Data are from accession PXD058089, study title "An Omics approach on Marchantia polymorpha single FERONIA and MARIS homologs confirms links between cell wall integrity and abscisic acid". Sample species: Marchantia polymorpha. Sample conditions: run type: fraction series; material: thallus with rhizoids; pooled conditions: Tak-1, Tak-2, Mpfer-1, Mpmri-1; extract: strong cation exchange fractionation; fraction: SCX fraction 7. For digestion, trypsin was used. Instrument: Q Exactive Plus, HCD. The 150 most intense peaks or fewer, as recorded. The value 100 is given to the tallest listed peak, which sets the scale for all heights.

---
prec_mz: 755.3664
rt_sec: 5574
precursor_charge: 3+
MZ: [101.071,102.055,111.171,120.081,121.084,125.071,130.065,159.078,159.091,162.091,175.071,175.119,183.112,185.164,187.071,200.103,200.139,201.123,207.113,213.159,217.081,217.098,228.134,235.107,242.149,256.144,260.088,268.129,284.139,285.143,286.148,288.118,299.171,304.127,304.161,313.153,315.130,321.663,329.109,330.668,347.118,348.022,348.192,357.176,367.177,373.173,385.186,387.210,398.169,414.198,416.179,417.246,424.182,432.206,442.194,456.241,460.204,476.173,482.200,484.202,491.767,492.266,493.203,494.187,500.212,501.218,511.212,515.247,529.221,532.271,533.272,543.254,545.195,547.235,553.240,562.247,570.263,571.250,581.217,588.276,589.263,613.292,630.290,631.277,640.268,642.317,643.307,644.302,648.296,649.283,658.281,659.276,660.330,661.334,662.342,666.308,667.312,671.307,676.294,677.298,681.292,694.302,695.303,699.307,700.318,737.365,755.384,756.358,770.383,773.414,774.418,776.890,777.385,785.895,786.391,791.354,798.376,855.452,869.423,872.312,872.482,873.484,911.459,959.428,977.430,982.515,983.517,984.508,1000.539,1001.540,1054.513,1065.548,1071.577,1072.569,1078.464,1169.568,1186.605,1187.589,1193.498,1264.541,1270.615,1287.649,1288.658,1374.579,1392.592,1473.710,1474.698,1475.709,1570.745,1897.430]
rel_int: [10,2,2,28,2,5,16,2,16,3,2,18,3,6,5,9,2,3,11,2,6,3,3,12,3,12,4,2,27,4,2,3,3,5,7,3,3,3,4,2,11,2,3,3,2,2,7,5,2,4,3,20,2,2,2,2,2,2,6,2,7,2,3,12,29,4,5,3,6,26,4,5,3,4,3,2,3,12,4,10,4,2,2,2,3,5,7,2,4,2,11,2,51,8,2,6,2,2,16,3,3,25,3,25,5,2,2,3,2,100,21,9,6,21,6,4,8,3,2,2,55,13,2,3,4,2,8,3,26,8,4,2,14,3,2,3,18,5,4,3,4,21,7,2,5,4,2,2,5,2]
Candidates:
  FSSGDSLPWTDAQVIQDLER (0.99)
Modifications: none | Calculated monoisotopic mass: 2263.0757 Da | Error: +0.7 ppm | Explained intensity: 81% | Protein: Mitochondrial fission 1 protein (Mp_5g02260, A0AAF6BE34) | Species: Marchantia polymorpha | Stretches of unproven order: F1-S2, S3-D5
Marked peaks:
- Q immonium, 101.071
- E immonium, 102.055
- F immonium, 120.081
- F immonium iso1, 121.084
- DA-CO internal, 159.078
- W immonium, 159.091
- SS internal, 175.071
- y1+, 175.119
- SL-H2O internal, 183.112
- VI-CO internal, 185.164
- DA internal, 187.071
- AQ internal, 200.103
- QV-CO internal, 200.139
- SL internal, 201.123
- a2+, 207.113
- VI internal, 213.159
- TD internal, 217.081
- b2-H2O+, 217.098
- QV internal, 228.134
- b2+, 235.107
- IQ internal, 242.149
- PW-CO internal, 256.144
- SGD internal, 260.088
- PW internal, 284.139
- PW internal iso1, 285.143
- y2-H2O+, 286.148
- TDA internal, 288.118
- AQV internal, 299.171
- b3-H2O+, 304.127
- y2+, 304.161
- DAQ internal, 315.130
- y5-H2O++, 321.663
- y5++, 330.668
- SSGD internal, 347.118
- IQD internal, 357.176
- PWT-H2O internal, 367.177
- GDSL internal, 373.173
- PWT internal, 385.186
- y6++, 387.210
- DAQV internal, 414.198
- TDAQ internal, 416.179
- y3+, 417.246
- VIQD internal, 456.241
- b5-H2O+, 476.173
- y8-H2O++, 491.767
- y8-H2O++ iso1, 492.266
- b5+, 494.187
- PWTD internal, 500.212
- PWTD internal iso1, 501.218
- y4-NH3+, 515.247
- y4+, 532.271
- y4+ iso1, 533.272
- PWTDA internal, 571.250
- b6+, 581.217
- y5-H2O+, 642.317
- y5-NH3+, 643.307
- y5+, 660.330
- y5+ iso1, 661.334
- y5+ iso2, 662.342
- a7+, 666.308
- a7+ iso1, 667.312
- b7-H2O+, 676.294
- b7-H2O+ iso1, 677.298
- b7+, 694.302
- b7+ iso1, 695.303
- PWTDAQ internal, 699.307
- y12++, 737.365
- y6+, 773.414
- y6+ iso1, 774.418
- y13-H2O++, 776.890
- y13-H2O++ iso1, 777.385
- y13++, 785.895
- y13++ iso1, 786.391
- b8+, 791.354
- y7-NH3+, 855.452
- y7+, 872.482
- y7+ iso1, 873.484
- b9-H2O+, 959.428
- b9+, 977.430
- y8-NH3+, 983.517
- y8+, 1000.539
- y8+ iso1, 1001.540
- y9+, 1071.577
- y10-NH3+, 1169.568
- y10+, 1186.605
- b11+, 1193.498
- b12+, 1264.541
- y11-NH3+, 1270.615
- y11+, 1287.649
- y11+ iso1, 1288.658
- b13+, 1392.592